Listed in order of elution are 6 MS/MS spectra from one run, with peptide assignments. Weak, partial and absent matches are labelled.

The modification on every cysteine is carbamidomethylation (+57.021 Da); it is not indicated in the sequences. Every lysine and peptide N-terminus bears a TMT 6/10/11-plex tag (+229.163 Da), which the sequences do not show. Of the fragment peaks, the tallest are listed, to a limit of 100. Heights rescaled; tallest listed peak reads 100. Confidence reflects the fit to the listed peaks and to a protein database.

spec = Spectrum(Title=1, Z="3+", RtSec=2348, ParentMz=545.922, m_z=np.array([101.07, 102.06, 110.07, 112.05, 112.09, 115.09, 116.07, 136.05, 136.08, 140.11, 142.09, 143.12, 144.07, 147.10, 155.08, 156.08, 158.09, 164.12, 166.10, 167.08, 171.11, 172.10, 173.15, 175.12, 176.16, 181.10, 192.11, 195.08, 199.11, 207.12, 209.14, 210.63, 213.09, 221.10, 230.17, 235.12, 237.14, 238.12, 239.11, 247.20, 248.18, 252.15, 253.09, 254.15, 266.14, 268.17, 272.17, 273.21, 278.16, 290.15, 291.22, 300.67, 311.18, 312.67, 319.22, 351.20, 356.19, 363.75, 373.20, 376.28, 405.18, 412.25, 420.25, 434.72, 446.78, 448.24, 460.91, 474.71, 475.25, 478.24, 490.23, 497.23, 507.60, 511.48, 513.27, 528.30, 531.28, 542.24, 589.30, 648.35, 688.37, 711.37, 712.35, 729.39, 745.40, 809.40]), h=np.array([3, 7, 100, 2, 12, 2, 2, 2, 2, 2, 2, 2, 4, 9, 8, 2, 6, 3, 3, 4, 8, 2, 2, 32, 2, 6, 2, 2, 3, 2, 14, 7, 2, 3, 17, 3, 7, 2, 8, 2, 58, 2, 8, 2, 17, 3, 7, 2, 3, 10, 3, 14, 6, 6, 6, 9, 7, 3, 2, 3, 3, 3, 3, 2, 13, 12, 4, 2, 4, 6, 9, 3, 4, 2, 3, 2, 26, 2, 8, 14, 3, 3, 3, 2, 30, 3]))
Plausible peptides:
1. HTSS[Phospho]PEVVAEDR: likely
2. HTS[Phospho]SPEVVAEDR: unlikely
The site of the modification is ambiguous.
Explained peaks (first sequence):
m/z 102.06: imm E
m/z 110.07: imm H
m/z 112.09: imm R-NH3
m/z 158.09: y1-NH3
m/z 175.12: y1
m/z 230.17: tag ion
m/z 278.16: b3^2
m/z 290.15: y2
m/z 312.67: b4-H3PO4^2
m/z 474.71: b6^2
m/z 475.25: b7-H3PO4^2
m/z 490.23: y4
m/z 513.27: precursor-H3PO4^3
m/z 589.30: y5
m/z 688.37: y6

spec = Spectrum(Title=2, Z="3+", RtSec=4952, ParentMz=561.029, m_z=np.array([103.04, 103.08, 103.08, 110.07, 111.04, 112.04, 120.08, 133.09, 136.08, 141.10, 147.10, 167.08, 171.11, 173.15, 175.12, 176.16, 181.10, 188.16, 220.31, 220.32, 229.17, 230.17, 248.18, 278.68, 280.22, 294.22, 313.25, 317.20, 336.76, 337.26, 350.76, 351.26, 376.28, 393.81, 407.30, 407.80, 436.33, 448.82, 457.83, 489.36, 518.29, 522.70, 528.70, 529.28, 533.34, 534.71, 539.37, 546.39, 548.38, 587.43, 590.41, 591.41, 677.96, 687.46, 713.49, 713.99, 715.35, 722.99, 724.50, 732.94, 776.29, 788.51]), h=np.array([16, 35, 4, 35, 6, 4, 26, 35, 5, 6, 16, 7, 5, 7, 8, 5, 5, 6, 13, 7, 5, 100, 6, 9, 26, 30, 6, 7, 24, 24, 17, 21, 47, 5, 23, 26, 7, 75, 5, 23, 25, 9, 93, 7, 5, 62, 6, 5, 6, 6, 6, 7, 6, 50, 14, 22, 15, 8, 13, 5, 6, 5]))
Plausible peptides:
1. KILT[Phospho]PTLK: confident
Mods: phosphorylation on T4; Chemical formula: C67[13C]12H141N13[15N]3O20P
Explained peaks:
m/z 230.17: tag ion
m/z 294.22: b1^2
m/z 350.76: b2^2
m/z 376.28: y1
m/z 407.30: b3^2
m/z 448.82: b4-H3PO4^2
m/z 489.36: y2
m/z 587.43: b1
m/z 590.41: y3
m/z 687.46: y4

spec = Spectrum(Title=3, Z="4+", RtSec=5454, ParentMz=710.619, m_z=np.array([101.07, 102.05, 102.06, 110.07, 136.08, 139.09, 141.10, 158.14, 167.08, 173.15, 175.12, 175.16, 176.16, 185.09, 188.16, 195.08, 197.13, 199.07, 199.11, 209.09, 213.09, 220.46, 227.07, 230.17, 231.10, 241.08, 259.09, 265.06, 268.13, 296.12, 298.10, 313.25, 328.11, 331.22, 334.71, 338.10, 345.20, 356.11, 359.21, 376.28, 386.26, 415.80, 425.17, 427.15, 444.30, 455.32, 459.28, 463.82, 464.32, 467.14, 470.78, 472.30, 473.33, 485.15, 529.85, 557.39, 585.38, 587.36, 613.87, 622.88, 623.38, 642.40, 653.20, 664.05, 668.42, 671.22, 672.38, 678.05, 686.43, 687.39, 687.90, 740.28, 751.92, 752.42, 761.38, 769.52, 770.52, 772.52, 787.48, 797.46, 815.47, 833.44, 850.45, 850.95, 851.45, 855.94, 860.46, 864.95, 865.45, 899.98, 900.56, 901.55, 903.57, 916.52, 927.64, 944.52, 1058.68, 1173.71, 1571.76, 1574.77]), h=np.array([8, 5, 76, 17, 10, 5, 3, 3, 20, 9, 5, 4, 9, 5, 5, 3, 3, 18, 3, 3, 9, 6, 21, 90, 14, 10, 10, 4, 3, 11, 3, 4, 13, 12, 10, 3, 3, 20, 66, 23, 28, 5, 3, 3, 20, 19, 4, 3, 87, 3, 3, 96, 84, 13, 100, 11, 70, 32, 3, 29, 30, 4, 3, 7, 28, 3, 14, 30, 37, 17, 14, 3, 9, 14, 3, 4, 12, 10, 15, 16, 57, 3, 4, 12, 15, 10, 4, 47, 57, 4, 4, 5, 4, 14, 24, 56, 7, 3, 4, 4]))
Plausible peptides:
1. EIITEEPS[Phospho]EEEADMPKPK: confident
Mods: phosphorylation on S8; Chemical formula: C112[13C]12H203N23[15N]3O44PS
Explained peaks:
m/z 102.06: imm E
m/z 213.09: int. TE-H2O
m/z 230.17: tag ion
m/z 231.10: int. TE
m/z 241.08: int. EE-H2O
m/z 259.09: int. EE
m/z 265.06: int. PS[Phospho]
m/z 331.22: a1
m/z 359.21: b1
m/z 376.28: y1
m/z 415.80: y3^2
m/z 444.30: a2
m/z 455.32: y2-H2O
m/z 464.32: y4^2
m/z 472.30: b2
m/z 473.33: y2
m/z 529.85: y5^2
m/z 557.39: a3
m/z 585.38: b3
m/z 587.36: y6^2
m/z 613.87: y7-H2O^2
m/z 622.88: y7^2
m/z 623.38: y7^2 isotope
m/z 668.42: b4-H2O
m/z 686.43: b4
m/z 751.92: y9^2
m/z 752.42: y9^2 isotope
m/z 787.48: a5
m/z 797.46: b5-H2O
m/z 815.47: b5
m/z 850.95: y11-H3PO4^2
m/z 851.45: y11-H3PO4^2 isotope
m/z 916.52: a6
m/z 927.64: y4
m/z 944.52: b6
m/z 1058.68: y5
m/z 1173.71: y6

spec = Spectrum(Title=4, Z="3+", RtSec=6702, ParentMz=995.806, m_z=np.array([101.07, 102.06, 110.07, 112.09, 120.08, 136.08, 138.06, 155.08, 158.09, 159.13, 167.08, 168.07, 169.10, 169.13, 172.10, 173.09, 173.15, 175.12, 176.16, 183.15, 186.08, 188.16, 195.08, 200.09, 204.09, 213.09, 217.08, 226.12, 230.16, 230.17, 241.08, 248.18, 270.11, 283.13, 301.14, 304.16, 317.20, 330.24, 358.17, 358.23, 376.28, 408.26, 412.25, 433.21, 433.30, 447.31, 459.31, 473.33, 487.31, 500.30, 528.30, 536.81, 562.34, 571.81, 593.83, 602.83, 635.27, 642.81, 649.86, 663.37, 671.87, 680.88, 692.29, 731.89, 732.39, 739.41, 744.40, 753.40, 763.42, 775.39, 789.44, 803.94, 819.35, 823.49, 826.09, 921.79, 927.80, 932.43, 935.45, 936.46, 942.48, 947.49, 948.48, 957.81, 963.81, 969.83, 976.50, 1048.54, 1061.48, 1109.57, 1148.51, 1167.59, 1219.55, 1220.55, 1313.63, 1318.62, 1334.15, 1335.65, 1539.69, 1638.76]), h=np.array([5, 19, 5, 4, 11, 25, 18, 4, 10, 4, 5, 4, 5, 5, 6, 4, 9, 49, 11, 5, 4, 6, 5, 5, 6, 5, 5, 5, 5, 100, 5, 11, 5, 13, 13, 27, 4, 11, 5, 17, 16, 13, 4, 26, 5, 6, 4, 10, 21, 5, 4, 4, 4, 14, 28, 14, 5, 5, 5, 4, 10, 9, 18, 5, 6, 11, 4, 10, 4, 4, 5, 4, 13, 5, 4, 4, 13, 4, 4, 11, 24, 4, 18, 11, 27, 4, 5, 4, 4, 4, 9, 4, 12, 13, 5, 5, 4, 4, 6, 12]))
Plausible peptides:
1. QTS[Phospho]KGEDVGYVASEITM[Oxidation]SDEER: unlikely
2. QTSKGEDVGY[Phospho]VASEITM[Oxidation]SDEER: unlikely
3. QT[Phospho]SKGEDVGYVASEITM[Oxidation]SDEER: unlikely
The site of the modification is ambiguous.
Explained peaks (first sequence):
m/z 101.07: imm Q
m/z 102.06: imm E
m/z 112.09: imm R-NH3
m/z 136.08: imm Y
m/z 158.09: y1-NH3
m/z 175.12: y1
m/z 230.17: tag ion
m/z 304.16: y2
m/z 330.24: a1
m/z 358.23: b1
m/z 433.21: y3
m/z 528.30: b3-H3PO4
m/z 593.83: b7-H3PO4^2
m/z 635.27: y5
m/z 642.81: b7^2
m/z 671.87: b9-H3PO4^2
m/z 753.40: b10-H3PO4^2
m/z 819.35: y7-CH4SO
m/z 932.43: y8-CH4SO
m/z 1061.48: y9-CH4SO
m/z 1148.51: y10-CH4SO
m/z 1219.55: y11-CH4SO
m/z 1220.55: y11-CH4SO isotope
m/z 1318.62: y12-CH4SO

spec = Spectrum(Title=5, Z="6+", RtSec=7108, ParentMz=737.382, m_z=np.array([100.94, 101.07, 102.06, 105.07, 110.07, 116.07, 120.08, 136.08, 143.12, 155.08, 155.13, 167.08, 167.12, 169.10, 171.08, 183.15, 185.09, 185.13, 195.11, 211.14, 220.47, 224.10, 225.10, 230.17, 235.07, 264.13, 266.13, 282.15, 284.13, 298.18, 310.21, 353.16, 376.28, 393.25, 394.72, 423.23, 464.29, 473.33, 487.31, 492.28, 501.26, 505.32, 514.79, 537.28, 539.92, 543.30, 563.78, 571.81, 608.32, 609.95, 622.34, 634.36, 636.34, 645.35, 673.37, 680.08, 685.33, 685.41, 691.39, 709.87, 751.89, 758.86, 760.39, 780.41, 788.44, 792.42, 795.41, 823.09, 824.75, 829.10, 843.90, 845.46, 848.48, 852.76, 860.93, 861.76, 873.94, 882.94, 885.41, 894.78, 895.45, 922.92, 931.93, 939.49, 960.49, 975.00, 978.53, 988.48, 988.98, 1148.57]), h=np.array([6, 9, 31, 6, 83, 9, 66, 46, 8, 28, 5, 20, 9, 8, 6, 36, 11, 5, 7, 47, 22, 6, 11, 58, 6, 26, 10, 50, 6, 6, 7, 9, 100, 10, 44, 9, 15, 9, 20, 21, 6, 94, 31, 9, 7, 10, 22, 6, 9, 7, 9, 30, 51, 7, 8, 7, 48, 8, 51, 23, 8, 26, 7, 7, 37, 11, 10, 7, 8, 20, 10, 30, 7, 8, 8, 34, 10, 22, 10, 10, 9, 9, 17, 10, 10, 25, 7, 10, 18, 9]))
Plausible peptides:
1. EKS[Phospho]QDGGEFTSTGLALASHQVPPSPLVSTNGPGEEK: confident
Mods: phosphorylation on S3; Chemical formula: C180[13C]12H308N46[15N]3O67P
Explained peaks:
m/z 101.07: imm Q
m/z 102.06: imm E
m/z 110.07: imm H
m/z 120.08: imm F
m/z 155.08: int. GP
m/z 167.08: int. PS-H2O
m/z 167.12: int. PP-CO
m/z 183.15: int. PL-CO
m/z 185.09: int. PS
m/z 185.13: int. LA
m/z 195.11: int. PP
m/z 211.14: int. PL
m/z 225.10: int. SH
m/z 230.17: tag ion
m/z 264.13: int. PPS-H2O
m/z 266.13: int. HQ
m/z 282.15: int. PPS
m/z 284.13: int. PGE
m/z 298.18: int. SPL
m/z 310.21: int. PLV
m/z 353.16: int. SHQ
m/z 376.28: y1
m/z 393.25: b3-H3PO4^2
m/z 394.72: y5^2
m/z 423.23: y6^2
m/z 487.31: y2-H2O
m/z 492.28: int. PPSPL
m/z 505.32: y2
m/z 514.79: b5-H3PO4^2
m/z 543.30: b6-H3PO4^2
m/z 563.78: b5^2
m/z 571.81: b7-H3PO4^2
m/z 634.36: y3
m/z 636.34: b8-H3PO4^2
m/z 673.37: y4-H2O
m/z 685.33: b8^2
m/z 691.39: y4
m/z 709.87: b9-H3PO4^2
m/z 758.86: b9^2
m/z 760.39: b10-H3PO4^2
m/z 788.44: y5
m/z 843.90: b11-H2O^2
m/z 845.46: y6
m/z 861.76: b20^3
m/z 882.94: b13-H3PO4^2
m/z 894.78: b21^3
m/z 922.92: b13-H2O^2
m/z 931.93: b13^2
m/z 939.49: b14-H3PO4^2
m/z 988.48: b14^2
m/z 988.98: b14^2 isotope

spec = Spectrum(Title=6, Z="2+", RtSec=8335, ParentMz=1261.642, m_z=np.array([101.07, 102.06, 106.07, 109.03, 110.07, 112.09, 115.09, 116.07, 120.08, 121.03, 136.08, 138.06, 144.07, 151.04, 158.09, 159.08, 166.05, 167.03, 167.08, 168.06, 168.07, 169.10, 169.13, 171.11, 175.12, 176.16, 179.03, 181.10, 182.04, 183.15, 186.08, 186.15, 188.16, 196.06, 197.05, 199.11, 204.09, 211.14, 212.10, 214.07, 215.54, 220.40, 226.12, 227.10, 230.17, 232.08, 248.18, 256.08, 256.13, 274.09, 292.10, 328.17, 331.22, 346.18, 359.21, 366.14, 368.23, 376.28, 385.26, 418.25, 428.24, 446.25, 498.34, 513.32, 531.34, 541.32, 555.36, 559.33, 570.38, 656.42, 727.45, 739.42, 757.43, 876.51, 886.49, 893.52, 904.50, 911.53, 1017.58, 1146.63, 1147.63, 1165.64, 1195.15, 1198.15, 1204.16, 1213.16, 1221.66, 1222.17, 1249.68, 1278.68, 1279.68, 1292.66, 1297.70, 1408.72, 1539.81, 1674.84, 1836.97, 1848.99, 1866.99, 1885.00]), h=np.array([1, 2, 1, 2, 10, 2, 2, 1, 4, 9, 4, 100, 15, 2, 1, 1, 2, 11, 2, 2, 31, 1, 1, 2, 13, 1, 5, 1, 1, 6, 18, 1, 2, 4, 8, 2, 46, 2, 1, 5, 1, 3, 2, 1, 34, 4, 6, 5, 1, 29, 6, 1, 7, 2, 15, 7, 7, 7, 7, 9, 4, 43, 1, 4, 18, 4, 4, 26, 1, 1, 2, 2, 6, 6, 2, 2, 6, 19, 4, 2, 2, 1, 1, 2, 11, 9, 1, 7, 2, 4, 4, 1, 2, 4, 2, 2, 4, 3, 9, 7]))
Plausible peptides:
1. ESLPTFLEGGPSS[Phospho]PSATGLPLR: probable
2. ESLPTFLEGGPS[Phospho]SPSATGLPLR: unlikely
The site of the modification is ambiguous.
Mods: phosphorylation on S13; Chemical formula: C106[13C]4H178N26[15N]O38P
Explained peaks (first sequence):
m/z 102.06: imm E
m/z 112.09: imm R-NH3
m/z 120.08: imm F
m/z 158.09: y1-NH3
m/z 175.12: y1
m/z 212.10: int. GGP
m/z 230.17: tag ion
m/z 256.13: int. PSA
m/z 328.17: int. PTF-H2O
m/z 331.22: a1
m/z 346.18: int. PTF
m/z 359.21: b1
m/z 368.23: y3-NH3
m/z 385.26: y3
m/z 418.25: a2
m/z 428.24: b2-H2O
m/z 446.25: b2
m/z 498.34: y4
m/z 531.34: a3
m/z 541.32: b3-H2O
m/z 555.36: y5
m/z 559.33: b3
m/z 656.42: y6
m/z 727.45: y7
m/z 739.42: b5-H2O
m/z 757.43: b5
m/z 876.51: a6
m/z 886.49: b6-H2O
m/z 893.52: y9-H2O
m/z 904.50: b6
m/z 911.53: y9
m/z 1017.58: b7
m/z 1146.63: b8
m/z 1147.63: b8 isotope
m/z 1221.66: y13-H3PO4
m/z 1278.68: y14-H3PO4
m/z 1279.68: y14-H3PO4 isotope

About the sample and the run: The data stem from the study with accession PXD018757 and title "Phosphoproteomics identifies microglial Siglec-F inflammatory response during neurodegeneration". The sample was prepared from Mus musculus. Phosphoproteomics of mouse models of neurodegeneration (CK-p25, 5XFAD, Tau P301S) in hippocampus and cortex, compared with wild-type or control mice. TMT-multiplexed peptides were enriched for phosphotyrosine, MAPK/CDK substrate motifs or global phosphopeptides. Conditions of this sample: method: TMT labelled, phosphopeptide enrichment, LC-MS/MS. Digestion enzyme: trypsin. MS/MS fragmentation: HCD.